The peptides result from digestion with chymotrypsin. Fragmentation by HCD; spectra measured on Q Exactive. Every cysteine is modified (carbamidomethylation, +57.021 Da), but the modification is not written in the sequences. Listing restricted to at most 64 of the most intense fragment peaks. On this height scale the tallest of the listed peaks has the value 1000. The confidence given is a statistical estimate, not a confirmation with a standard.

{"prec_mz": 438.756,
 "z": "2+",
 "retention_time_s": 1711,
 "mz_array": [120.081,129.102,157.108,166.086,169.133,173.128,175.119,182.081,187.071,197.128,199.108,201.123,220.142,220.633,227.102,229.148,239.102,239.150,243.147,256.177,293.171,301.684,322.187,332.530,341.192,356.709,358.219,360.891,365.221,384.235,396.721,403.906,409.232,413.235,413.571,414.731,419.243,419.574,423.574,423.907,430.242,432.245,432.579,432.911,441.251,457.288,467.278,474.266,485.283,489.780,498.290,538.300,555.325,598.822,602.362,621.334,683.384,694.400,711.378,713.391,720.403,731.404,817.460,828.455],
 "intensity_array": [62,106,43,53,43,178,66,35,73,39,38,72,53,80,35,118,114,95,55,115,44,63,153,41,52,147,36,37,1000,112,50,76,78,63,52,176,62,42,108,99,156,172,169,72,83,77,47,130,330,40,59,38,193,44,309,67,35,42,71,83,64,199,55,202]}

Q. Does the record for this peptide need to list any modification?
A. Nope.

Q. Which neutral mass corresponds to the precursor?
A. Neutral mass: 875.497 Da; formula: (m/z − 1.00728) × 2.

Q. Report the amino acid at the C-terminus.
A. It is phenylalanine (F).

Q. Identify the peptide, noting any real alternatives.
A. RVLADRF
Confidence in the match: firm

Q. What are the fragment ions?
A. 120.081 [F immonium]; 166.086 [y1]; 239.150 [b2-NH3]; 256.177 [b2]; 322.187 [y2]; 430.242 [precursor-NH3++]; 538.300 [b5-NH3]; 555.325 [b5]; 621.334 [y5]; 694.400 [b6-NH3]; 720.403 [y6]

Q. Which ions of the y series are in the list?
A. y1, y2, y5 and y6.

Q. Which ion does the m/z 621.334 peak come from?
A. That's y5 at m/z 621.334, in other words the last 5 residues (LADRF), charge 1+.